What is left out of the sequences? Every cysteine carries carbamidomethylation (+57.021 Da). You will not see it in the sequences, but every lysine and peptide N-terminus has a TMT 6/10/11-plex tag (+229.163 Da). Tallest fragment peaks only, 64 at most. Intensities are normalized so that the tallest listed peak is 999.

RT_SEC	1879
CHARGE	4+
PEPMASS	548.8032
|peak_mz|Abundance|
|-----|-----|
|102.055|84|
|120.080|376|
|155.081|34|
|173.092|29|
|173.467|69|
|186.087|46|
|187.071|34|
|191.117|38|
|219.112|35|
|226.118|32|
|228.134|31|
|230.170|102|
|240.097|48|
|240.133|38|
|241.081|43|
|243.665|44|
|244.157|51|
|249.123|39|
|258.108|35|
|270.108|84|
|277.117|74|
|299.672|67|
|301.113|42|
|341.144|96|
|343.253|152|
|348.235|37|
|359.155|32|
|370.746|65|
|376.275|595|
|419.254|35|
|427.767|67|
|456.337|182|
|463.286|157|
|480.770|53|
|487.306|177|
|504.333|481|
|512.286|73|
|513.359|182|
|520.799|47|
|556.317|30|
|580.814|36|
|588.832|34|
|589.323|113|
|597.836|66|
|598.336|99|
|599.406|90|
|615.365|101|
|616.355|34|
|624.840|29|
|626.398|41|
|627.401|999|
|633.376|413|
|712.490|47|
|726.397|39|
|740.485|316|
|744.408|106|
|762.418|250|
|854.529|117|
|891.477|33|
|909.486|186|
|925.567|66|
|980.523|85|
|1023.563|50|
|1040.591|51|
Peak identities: 102.055 E immonium | 120.080 F immonium | 155.081 internal AT-H2O | 173.092 internal AT | 186.087 internal NA | 187.071 internal AD | 191.117 internal AF-CO | 219.112 internal AF | 228.134 internal NL | 230.170 whole tag | 240.097 internal EQ-H2O | 244.157 y2-NH3++ | 249.123 internal FE-CO | 258.108 internal EQ | 277.117 internal FE | 301.113 internal NAD | 343.253 b1 | 359.155 internal ADAT | 376.275 y1 | 456.337 b2 | 487.306 y2-NH3 | 504.333 y2 | 513.359 b3 | 599.406 a4 | 615.365 y3-H2O | 616.355 y3-NH3 | 627.401 b4 | 633.376 y3 | 712.490 a5 | 740.485 b5 | 744.408 y4-H2O | 762.418 y4 | 854.529 b6 | 891.477 y5-H2O | 909.486 y5 | 925.567 b7 | 980.523 y6 | 1023.563 b8-NH3 | 1040.591 b8
Hits:
* ILGNLNADATAFEEQK - 99%
Error: -2.4 ppm; Matched intensity: 80%; Neutral mass: 2191.184 Da; Residues whose order the peaks leave open: A9-T10

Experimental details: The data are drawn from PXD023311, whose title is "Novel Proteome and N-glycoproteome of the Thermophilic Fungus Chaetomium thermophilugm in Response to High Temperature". Sampled organism(s): Thermochaetoides thermophila. Experimental condition: strain: CGMCC 3.17990; material: mycelium; medium: CCM medium; time: 3 days growth; temperature: 30, 50 and 55 °C mixed in one TMT set; fraction: 15. Protease for the digest: trypsin. Fragmentation: HCD; instrument: Q Exactive Plus.